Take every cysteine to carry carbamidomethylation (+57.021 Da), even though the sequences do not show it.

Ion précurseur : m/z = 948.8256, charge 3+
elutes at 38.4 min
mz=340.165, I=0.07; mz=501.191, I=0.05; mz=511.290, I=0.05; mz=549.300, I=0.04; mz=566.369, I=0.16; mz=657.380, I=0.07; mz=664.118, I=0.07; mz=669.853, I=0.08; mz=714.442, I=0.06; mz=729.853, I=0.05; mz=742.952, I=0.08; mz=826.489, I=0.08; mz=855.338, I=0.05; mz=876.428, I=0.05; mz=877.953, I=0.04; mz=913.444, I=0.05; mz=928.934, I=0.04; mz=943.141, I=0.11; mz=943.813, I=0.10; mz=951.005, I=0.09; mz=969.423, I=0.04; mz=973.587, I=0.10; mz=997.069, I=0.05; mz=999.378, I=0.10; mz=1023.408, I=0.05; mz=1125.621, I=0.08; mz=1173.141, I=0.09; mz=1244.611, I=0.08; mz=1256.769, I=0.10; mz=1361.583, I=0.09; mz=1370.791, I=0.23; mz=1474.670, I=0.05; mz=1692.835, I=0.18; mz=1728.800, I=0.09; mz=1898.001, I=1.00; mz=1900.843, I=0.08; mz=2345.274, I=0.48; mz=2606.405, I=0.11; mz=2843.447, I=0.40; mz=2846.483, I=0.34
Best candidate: THTCPPCPAPELLGGPSVFLFPPKPK (prob. 90%)
Mods: only the fixed ones; Molecular formula: C132H202N32O34S2; Theoretical neutral mass: 2843.4503 Da; Explained intensity: 28%; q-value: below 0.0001; Precursor neutral mass: 2843.455 Da; Order not fixed by the main ion series: T1-T3, P5-L12, G15-V18, F19-F21, P22-K26
Annotated peaks:
m/z 340.165: b3
m/z 566.369: y5
m/z 657.380: y12²⁺
m/z 943.141: precursor-NH3³⁺
m/z 973.587: y8
m/z 1173.141: y22²⁺
m/z 1361.583: b12
m/z 1370.791: y13
m/z 1474.670: b13
m/z 2345.274: y22

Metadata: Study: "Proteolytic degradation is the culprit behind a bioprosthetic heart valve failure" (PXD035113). The material is from Homo sapiens. The study asks which factors drive structural valve deterioration of bioprosthetic heart valves fixed with ethylene glycol diglycidyl ether (EGDE) instead of glutaraldehyde. Proteomes of EGDE-treated bioprosthetic valves explanted because of structural valve deterioration were compared with native aortic valves excised for calcific aortic valve disease. For digestion, trypsin was used. The data come from maXis.